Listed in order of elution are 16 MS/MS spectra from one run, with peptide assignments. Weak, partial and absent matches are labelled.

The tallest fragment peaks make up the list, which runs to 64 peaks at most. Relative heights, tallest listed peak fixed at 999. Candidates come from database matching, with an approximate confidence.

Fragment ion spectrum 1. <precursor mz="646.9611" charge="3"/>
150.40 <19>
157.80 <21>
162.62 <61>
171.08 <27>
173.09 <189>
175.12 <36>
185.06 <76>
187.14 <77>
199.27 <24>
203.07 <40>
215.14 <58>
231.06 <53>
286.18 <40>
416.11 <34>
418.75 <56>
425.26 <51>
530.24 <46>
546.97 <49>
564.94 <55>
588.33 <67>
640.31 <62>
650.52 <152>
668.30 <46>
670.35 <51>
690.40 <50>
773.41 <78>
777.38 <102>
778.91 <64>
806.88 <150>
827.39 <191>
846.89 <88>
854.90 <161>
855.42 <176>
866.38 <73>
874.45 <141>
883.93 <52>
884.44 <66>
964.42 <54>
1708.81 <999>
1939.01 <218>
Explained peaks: y1 +R (175.12), y3 +HL (425.26), y4 +Y (588.33), y6 +NA (773.41), y7 +T (874.45), y15 (1708.81), y15++ (854.90), b2 +DD (231.06), a2 (203.07)
Candidate sequences:
1. DDPGNSHENVTNAYHLR [90%]
Precursor mass error: -0.1 ppm
Cleavages seen: 6 of 16
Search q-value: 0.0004

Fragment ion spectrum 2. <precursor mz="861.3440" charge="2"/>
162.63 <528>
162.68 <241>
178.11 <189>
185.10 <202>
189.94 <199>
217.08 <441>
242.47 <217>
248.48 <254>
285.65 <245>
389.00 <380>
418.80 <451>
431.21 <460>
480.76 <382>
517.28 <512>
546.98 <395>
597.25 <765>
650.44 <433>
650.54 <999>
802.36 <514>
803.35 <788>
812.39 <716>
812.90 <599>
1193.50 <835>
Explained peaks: y5 (517.28), b2 +SE (217.08), b4 +IT (431.21), y11-H3PO4 (1193.50), y11-H3PO4++ (597.25)
Candidate sequences:
1. SEITPSNQS(+79.97)T(+79.97)PASSR [25%]
2. SEITPS(+79.97)NQST(+79.97)PASSR [20%]
3. SEITPS(+79.97)NQS(+79.97)TPASSR [15%]
4. something else [40%]
The peaks do not settle the modification site.

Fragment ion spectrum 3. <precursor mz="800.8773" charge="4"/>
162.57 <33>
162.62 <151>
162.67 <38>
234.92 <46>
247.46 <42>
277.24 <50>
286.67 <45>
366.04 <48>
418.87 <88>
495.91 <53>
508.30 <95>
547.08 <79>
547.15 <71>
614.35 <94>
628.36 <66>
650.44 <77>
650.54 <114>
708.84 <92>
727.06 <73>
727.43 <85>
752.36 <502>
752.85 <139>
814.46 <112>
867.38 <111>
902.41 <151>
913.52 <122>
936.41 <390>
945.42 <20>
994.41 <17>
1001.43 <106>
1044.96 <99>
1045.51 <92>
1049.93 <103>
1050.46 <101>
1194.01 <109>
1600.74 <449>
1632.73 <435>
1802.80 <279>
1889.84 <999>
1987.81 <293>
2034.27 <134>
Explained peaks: y5++ (286.67), y12++ (708.84), y13++ +S (752.36), y14 +E (1632.73), y15++ +T (867.38), y17 +SS(+79.97) (1987.81), y17++ (994.41), y21++ (1194.01), b6 (614.35), b7 +I (727.43), b8 +S (814.46), b9 +V (913.52), y16-H3PO4 (1802.80), y17-H3PO4 (1889.84), y17-H3PO4++ (945.42), y18-NH3++ (1049.93), y19-H3PO4++ (1044.96), precursor++ (1600.74)
Candidate sequences:
1. STTKPVISVTAQSS(+79.97)TESTQDAYHEGRPSR [60%]
2. STTKPVISVTAQS(+79.97)STESTQDAYHEGRPSR [20%]
3. STTKPVISVTAQSST(+79.97)ESTQDAYHEGRPSR [5%]
4. something else [15%]
The peaks do not settle the modification site.

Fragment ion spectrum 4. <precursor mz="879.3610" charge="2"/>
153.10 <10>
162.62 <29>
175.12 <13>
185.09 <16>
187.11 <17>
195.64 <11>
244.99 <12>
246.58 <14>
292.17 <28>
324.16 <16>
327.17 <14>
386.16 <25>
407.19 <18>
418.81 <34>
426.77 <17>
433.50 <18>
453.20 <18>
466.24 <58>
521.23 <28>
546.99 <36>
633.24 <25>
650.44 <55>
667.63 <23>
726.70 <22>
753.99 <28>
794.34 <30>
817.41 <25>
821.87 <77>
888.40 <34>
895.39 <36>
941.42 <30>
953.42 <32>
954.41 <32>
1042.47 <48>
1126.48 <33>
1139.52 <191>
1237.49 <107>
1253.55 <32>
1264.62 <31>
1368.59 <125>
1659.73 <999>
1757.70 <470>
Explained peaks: y1 +R (175.12), y4 +FGS (466.24), y5 +S(+79.97) (633.24), y11 (1237.49), b2 +YK (292.17), b3 +D (407.19), b4 +N (521.23), y8-H3PO4 (794.34), y9-H3PO4 (895.39), y12-H3PO4 (1253.55), y13-H3PO4 (1368.59)
Candidate sequences:
1. YKDNPFTSGDS(+79.97)FGSR [90%]
2. YKDNPFTS(+79.97)GDSFGSR [5%]
The peaks do not settle the modification site.
Precursor mass error: -1.1 ppm
Cleavages seen: 6 of 14
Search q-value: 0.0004
Source protein: ADP-ribosylation factor GTPase-activating protein 2 (LOC113118667, A0A6P6REA6)

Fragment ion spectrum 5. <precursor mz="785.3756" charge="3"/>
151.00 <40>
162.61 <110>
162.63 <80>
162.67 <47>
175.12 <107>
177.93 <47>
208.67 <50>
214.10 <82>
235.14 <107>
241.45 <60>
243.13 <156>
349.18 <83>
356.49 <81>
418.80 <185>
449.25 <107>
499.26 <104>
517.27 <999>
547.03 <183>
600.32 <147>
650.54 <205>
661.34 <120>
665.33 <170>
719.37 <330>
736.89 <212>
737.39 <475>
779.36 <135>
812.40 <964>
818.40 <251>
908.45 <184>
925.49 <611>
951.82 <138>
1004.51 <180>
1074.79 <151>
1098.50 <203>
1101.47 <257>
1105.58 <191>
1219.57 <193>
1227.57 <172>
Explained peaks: y1 +R (175.12), y3 +SS (349.18), y5 +PA (517.27), y7 +TT (719.37), b7 (665.33), b8 +F (812.40), b9 +L (925.49), y5-H2O (499.26), b9-NH3 (908.45)
Candidate sequences:
1. VAAHTANFLLNTS(+79.97)GGTTTPASSR [35%]
2. VAAHTANFLLNTSGGT(+79.97)TTPASSR [30%]
3. VAAHTANFLLNT(+79.97)SGGTTTPASSR [15%]
4. VAAHTANFLLNTSGGTTT(+79.97)PASSR [5%]
The peaks do not settle the modification site.
Source protein: ATP-citrate synthase (LOC113046940, A0A6P6JVS5)

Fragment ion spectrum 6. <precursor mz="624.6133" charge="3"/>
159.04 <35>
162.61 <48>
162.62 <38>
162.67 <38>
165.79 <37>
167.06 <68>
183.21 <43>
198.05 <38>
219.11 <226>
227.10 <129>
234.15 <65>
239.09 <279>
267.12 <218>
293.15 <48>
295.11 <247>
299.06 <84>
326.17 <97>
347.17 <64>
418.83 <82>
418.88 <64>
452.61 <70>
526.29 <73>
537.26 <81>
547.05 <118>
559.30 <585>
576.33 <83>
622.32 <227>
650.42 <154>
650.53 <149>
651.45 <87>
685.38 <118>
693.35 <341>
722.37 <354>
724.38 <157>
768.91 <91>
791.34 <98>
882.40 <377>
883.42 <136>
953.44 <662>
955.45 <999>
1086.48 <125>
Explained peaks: y2 +SK (234.15), y5 +PEV (559.30), y6 +Y (722.37), y7 +C(+57.02) (882.40), y8 +A (953.44), b8 (791.34), b7-H3PO4 (622.32), b8-H3PO4 (693.35), internal-PEV (326.17)
Candidate sequences:
1. S(+79.97)PTPLSGAQAC(+57.02)YPEVSK [65%]
2. SPT(+79.97)PLSGAQAC(+57.02)YPEVSK [15%]
3. SPTPLS(+79.97)GAQAC(+57.02)YPEVSK [5%]
The peaks do not settle the modification site.
Source protein: Microtubule-associated protein 1B-like isoform X1 (LOC113066880, A0A6P6ME03)

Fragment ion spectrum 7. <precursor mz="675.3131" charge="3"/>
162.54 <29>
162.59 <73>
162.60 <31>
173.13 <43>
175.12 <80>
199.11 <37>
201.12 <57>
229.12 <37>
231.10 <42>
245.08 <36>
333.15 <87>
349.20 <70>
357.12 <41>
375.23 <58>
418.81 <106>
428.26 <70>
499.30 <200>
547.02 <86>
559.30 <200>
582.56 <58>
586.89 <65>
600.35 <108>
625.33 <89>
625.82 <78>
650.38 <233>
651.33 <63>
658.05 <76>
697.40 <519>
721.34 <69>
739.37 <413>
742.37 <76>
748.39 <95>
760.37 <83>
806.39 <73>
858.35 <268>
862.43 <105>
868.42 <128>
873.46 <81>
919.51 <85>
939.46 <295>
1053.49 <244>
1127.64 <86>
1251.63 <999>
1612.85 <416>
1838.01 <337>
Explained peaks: y1 +R (175.12), y3 +LS (375.23), y5 +SY (625.33), y6 +N (739.37), y7 +E (868.42), y8 +A (939.46), y9 +N (1053.49), b7 (858.35), b5-H3PO4 (559.30), b7-H3PO4 (760.37), b8-H3PO4 (873.46), a3 (349.20)
Candidate sequences:
1. RYGS(+79.97)LSNINAENSYLSR [85%]
2. RYGSLS(+79.97)NINAENSYLSR [15%]
The peaks do not settle the modification site.
Precursor mass error: +0.7 ppm
Cleavages seen: 8 of 16
Source protein: LOW QUALITY PROTEIN: protein bassoon (bsnb, A0A6P6QFA5)

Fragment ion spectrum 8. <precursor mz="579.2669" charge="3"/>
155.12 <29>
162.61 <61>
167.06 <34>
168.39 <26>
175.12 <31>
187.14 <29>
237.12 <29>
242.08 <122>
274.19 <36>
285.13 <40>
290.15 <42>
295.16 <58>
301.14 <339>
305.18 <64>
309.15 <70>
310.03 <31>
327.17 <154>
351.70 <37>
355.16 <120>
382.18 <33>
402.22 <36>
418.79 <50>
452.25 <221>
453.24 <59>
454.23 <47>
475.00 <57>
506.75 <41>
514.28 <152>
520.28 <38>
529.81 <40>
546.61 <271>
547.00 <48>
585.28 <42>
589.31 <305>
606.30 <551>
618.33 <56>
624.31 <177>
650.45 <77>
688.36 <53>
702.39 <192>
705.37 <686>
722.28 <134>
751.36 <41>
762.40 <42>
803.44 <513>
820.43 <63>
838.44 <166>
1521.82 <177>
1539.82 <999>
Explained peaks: y3 +SAK (305.18), y4 +F (452.25), y5 +H (589.31), y5++ (295.16), y6 +I (702.39), y6++ (351.70), y7 +T (803.44), y7++ (402.22), b6-H3PO4 (722.28), precursor-H3PO4+++ (546.61)
Candidate sequences:
1. S(+79.97)IS(+79.97)RDTITIHFSAK [50%]
2. S(+79.97)ISRDT(+79.97)ITIHFSAK [25%]
3. SIS(+79.97)RDT(+79.97)ITIHFSAK [5%]
4. S(+79.97)LS(+79.97)RDTITIHFSAK [5%]

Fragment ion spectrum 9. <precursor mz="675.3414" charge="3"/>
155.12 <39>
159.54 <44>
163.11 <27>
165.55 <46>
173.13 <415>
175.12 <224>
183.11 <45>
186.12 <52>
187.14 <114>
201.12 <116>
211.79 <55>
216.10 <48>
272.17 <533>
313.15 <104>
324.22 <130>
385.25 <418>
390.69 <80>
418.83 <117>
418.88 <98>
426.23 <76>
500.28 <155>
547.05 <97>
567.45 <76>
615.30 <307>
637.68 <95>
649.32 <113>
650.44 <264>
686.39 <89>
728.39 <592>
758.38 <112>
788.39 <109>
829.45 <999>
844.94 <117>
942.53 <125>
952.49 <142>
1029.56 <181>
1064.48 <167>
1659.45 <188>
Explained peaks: y1 +R (175.12), y3 +PI (385.25), y4 +D (500.28), y5 +D (615.30), y6 +I (728.39), y7 +T (829.45), y8 +I (942.53), y9 +S (1029.56), b2 +SI (201.12), b2-H2O (183.11), b10-H2O (1064.48), a2 (173.13)
Candidate sequences:
1. SIS(+79.97)QQKSGVSITIDDPIR [50%]
2. SISQQKS(+79.97)GVSITIDDPIR [35%]
3. S(+79.97)ISQQKSGVSITIDDPIR [15%]
The peaks do not settle the modification site.
Source protein: Apoptotic chromatin condensation inducer 1b isoform X1 (acin1b, A0A6P6PNT9)

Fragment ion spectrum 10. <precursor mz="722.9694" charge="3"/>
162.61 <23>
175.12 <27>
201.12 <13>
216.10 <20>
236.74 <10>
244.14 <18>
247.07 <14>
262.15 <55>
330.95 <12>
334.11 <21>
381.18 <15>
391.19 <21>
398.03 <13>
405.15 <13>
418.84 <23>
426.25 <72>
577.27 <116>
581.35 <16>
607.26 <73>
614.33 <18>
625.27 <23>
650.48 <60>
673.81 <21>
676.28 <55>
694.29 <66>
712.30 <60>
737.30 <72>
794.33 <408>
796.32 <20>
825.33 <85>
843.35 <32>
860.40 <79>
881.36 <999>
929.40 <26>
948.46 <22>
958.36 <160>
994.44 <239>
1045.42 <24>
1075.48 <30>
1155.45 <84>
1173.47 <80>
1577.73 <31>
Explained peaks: y1 +R (175.12), y2 +S (262.15), y3 +E (391.19), y4 +W (577.27), y5 +C(+57.02) (737.30), y6 +G (794.33), y7 +S (881.36), y8 +L (994.44), b2 +RS (244.14), b5 +S(+79.97)LT (625.27), b6 +S (712.30), b7 +M (843.35), b8 +D (958.36), b10 +SQ (1173.47), b4-H3PO4 (426.25), b5-H2O (607.26), b6-H3PO4 (614.33), b6-H2O (694.29), b7-H2O (825.33), b8-H3PO4 (860.40), b10-H3PO4 (1075.48), b10-H2O (1155.45), internal-LS (201.12), internal-SQ (216.10), internal-MD (247.07), internal-SMD (334.11)
Candidate sequences:
1. RSS(+79.97)LTSMDSQLSGC(+57.02)WESR [75%]
2. RS(+79.97)SLTSMDSQLSGC(+57.02)WESR [20%]
The peaks do not settle the modification site.

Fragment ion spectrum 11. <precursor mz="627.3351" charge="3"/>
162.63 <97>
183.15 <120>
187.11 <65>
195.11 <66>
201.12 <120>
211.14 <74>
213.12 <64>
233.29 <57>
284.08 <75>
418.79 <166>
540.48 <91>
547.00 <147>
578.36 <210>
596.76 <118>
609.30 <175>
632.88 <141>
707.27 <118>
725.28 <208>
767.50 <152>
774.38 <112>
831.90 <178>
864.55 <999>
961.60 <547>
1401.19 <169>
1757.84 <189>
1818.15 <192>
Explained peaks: y7 (767.50), y8 +P (864.55), y9 +P (961.60), y11++ +PP (578.36), b7 (725.28), b7-H2O (707.27), internal-PI-CO (183.15), internal-PP (195.11), internal-LS (201.12), internal-PI (211.14)
Candidate sequences:
1. GGS(+79.97)KDLSPPPPPISPIIK [30%]
2. GGSKDLS(+79.97)PPPPPISPIIK [30%]
3. something else [40%]
The peaks do not settle the modification site.

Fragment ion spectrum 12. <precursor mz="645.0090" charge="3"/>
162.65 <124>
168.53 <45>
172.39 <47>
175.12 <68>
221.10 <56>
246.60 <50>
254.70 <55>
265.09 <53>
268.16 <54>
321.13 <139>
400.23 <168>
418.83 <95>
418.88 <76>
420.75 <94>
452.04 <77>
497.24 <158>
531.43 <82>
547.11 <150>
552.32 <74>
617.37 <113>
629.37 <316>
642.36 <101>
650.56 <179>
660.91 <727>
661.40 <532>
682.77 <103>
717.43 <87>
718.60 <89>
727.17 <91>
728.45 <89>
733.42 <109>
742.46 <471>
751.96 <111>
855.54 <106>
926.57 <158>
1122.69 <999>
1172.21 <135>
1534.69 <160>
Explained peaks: y1 +R (175.12), y3 +PQ (400.23), y5 +TK (629.37), y6 +I (742.46), y7 +L (855.54), y8 +A (926.57), y10 +PV (1122.69), y12++ +PT (660.91), y14-H3PO4++ (751.96), internal-PVA (268.16)
Candidate sequences:
1. SGSTS(+79.97)LPTPVALITKPQR [85%]
2. SGS(+79.97)TSLPTPVALITKPQR [5%]
The peaks do not settle the modification site.
Precursor mass error: -1.5 ppm
Cleavages seen: 8 of 17
Source protein: Arf-GAP with GTPase, ANK repeat and PH domain-containing protein 1-like isoform X1 (LOC113065684, A0A6P6MAI7)

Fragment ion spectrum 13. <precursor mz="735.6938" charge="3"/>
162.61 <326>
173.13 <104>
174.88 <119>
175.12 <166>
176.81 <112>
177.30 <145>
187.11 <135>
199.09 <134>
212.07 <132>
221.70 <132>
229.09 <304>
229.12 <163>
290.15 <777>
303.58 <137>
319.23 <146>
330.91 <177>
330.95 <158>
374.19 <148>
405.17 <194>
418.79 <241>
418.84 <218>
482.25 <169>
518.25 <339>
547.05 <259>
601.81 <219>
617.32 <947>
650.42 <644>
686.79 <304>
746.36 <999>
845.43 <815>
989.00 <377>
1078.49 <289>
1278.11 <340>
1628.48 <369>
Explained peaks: y1 +R (175.12), y2 +D (290.15), y3 +D (405.17), y4 +L (518.25), y5 +V (617.32), y6 +E (746.36), y7 +V (845.43), y17++ (989.00), b2 +NN (229.09), b2-NH3 (212.07), internal-SV (187.11), internal-EV (229.12)
Candidate sequences:
1. NNTELSVMKDEVVEVLDDR [90%]
Precursor mass error: -1.6 ppm
Cleavages seen: 8 of 18
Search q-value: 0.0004

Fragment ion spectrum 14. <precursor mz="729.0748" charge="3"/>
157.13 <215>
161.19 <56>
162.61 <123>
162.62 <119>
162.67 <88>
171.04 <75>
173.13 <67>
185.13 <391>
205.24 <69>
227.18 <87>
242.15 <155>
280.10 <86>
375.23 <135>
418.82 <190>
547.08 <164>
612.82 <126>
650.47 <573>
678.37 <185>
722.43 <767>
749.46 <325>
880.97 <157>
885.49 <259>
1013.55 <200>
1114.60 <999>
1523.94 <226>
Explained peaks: y3 +LSR (375.23), y6 +PHI (722.43), y7 +Y (885.49), y8 +Q (1013.55), y9 +T (1114.60), b2 +AL (185.13), a2 (157.13), internal-LL (227.18), internal-LQ (242.15)
Candidate sequences:
1. ALLQGLYALQTQYPHILSR [90%]
Precursor mass error: -1.3 ppm
Cleavages seen: 6 of 18
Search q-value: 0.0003
Source protein: 4-aminobutyrate aminotransferase, mitochondrial (abat, A0A6P6JVS1)

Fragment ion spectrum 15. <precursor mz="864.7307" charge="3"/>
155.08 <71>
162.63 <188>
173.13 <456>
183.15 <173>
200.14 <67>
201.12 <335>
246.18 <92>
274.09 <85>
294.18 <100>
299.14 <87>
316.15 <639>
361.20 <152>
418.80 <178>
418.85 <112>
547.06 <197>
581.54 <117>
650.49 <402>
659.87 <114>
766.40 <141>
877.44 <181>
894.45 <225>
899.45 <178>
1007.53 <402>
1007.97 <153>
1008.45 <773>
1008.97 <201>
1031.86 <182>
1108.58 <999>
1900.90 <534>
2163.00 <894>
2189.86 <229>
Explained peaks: y2 +VK (246.18), y3 +D (361.20), y6 +EYL (766.40), y7 +Q (894.45), y8 +L (1007.53), y9 +T (1108.58), y11++ +PI (659.87), b2 +AK (200.14), y7-NH3 (877.44), internal-SDL (316.15)
Candidate sequences:
1. AKS(+79.97)MDSSDLSDGPITLQEYLDVK [25%]
2. AKSMDSS(+79.97)DLSDGPITLQEYLDVK [25%]
3. AKSMDS(+79.97)SDLSDGPITLQEYLDVK [20%]
4. AKSMDSSDLS(+79.97)DGPITLQEYLDVK [15%]
The peaks do not settle the modification site.
Source protein: ARF GTPase-activating protein GIT1-like isoform X1 (LOC113058530, A0A6P6LFR3)

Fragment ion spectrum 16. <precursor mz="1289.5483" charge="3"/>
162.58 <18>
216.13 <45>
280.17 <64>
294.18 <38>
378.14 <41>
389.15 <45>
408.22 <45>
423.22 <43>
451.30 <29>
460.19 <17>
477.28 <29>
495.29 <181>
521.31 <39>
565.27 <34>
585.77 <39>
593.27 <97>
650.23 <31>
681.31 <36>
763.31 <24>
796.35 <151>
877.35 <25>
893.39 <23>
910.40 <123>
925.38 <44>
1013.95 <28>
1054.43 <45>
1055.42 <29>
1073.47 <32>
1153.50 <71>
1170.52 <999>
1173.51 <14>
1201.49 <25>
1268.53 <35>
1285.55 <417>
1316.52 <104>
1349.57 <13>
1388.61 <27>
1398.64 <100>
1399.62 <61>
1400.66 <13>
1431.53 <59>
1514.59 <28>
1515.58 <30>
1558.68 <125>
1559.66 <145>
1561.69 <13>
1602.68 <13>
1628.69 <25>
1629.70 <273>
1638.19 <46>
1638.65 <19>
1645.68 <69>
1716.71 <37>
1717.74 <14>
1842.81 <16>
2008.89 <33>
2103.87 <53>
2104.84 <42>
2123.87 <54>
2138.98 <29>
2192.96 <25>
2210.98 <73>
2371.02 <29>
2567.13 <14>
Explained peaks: y2 +FK (294.18), y4 +LN (521.31), y7 +NC(+57.02)D (910.40), y8 +Y (1073.47), y9 +P (1170.52), y9++ (585.77), y10 +D (1285.55), y11 +L (1398.64), y12 +C(+57.02) (1558.68), y13 +A (1629.70), b2 +SK (216.13), b5 +S(+79.97)PL (593.27), y7-NH3 (893.39), y9-NH3 (1153.50), y10-NH3 (1268.53), b5-H3PO4 (495.29), b14-H2O (1628.69), b18-H3PO4++ (1013.95), b20-H3PO4 (2210.98), b21-H3PO4 (2371.02), a5 (565.27), internal-S(+79.97)PL (378.14), internal-C(+57.02)LD (389.15), internal-PPLD (423.22), internal-PYNC(+57.02)D (650.23), internal-PPLDEE (681.31)
Candidate sequences:
1. SKS(+79.97)PLPPLDEEDEEFDDTLAC(+57.02)LDPYNC(+57.02)DLNFK [90%]
Precursor mass error: -0.9 ppm
Cleavages seen: 11 of 31
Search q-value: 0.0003
Source protein: Heterogeneous nuclear ribonucleoprotein U (LOC113120822, A0A6P6RMD4)

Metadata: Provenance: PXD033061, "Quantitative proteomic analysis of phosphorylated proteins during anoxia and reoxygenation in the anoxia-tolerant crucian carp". The sample under study is from Carassius carassius. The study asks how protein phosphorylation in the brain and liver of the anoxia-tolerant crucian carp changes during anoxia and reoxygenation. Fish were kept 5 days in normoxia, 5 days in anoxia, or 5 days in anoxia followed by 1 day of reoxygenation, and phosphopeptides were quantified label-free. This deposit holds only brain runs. Digestion of the proteins employed trypsin. Data acquired on Q Exactive.